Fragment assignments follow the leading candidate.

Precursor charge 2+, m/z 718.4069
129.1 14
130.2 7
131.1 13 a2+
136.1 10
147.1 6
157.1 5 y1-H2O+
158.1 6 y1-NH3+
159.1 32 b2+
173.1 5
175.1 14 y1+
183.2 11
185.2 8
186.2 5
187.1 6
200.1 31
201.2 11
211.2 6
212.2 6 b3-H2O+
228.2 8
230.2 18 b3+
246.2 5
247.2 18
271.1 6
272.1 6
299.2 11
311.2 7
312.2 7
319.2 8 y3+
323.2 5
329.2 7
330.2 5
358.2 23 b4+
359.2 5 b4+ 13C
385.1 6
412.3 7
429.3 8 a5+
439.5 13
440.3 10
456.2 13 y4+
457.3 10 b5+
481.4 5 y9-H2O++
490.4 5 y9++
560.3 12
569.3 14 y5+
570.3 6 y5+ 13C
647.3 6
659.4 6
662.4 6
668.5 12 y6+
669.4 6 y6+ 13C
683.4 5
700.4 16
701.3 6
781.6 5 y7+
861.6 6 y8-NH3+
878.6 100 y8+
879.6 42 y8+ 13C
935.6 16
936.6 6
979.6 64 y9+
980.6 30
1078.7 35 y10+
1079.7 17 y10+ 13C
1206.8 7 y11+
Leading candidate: SAAQVTPIVLHSGR [0.99]
Modified residues: none
Calculated mass: 1434.7943 Da
Error: +3.4 ppm
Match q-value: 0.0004
Protein's organism: Trypanosoma brucei
Measured neutral mass: 1434.799 Da
Order not fixed by the main ion series: S1-A2, S12-G13

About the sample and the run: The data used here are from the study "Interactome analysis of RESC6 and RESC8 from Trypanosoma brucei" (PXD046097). Sample: Trypanosoma brucei. Sample conditions: strain: procyclic form 29-13; material: mitochondrial extract; extract: streptavidin pulldown of biotinylated proteins; genotype: RESC8-TurboID, RESC14 RNAi. Digestion was done with trypsin. MS2 spectra: HCD, acquired on Orbitrap Fusion Lumos. Expect fragment mass errors of up to 0.5 m/z.